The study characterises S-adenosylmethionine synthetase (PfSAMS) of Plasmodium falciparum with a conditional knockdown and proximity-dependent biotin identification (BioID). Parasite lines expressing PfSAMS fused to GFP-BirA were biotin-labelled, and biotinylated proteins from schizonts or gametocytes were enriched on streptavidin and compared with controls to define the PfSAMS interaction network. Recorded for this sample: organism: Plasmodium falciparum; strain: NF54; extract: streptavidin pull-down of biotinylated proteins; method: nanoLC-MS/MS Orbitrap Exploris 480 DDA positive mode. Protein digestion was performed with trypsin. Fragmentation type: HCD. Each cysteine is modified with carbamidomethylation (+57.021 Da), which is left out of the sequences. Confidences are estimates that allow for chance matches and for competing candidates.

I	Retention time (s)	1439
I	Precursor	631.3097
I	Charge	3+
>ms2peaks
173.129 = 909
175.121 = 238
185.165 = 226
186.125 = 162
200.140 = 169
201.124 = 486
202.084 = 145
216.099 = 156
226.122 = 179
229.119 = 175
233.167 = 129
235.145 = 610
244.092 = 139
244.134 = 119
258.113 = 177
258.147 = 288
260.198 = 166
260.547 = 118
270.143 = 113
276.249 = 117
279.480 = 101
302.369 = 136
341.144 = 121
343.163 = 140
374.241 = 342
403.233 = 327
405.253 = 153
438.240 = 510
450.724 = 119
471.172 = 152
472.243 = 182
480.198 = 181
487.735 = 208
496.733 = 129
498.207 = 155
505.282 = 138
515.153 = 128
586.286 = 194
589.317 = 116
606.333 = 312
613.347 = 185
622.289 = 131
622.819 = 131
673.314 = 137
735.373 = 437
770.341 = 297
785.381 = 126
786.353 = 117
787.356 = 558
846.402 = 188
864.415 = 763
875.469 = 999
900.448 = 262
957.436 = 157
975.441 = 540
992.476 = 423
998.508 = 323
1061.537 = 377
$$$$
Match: DKDINSNIQEETMNIK [near certain]
Molecular formula: C77H130N22O31S | Precursor error: +4.2 ppm | Matched intensity: 39% | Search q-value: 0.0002 | Neutral mass: 1890.907 Da | Residues whose order the peaks leave open: D1-I4, I15-K16
Annotation: y_7 864.42, b_7 787.36, y_8-NH3 975.44, y_6 735.37, y_8 992.48, y_3 374.24, y_5 606.33, b_7-NH3 770.34, b_8 900.45, y_8-H2O^2 487.74, b_5 586.29, y_7-H2O 846.40, b_4 472.24, b_2-H2O 226.12, y_2 260.20, internal-DIN 343.16, y_4 505.28, b_6 673.31, b_3-H2O 341.14, b_8^2 450.72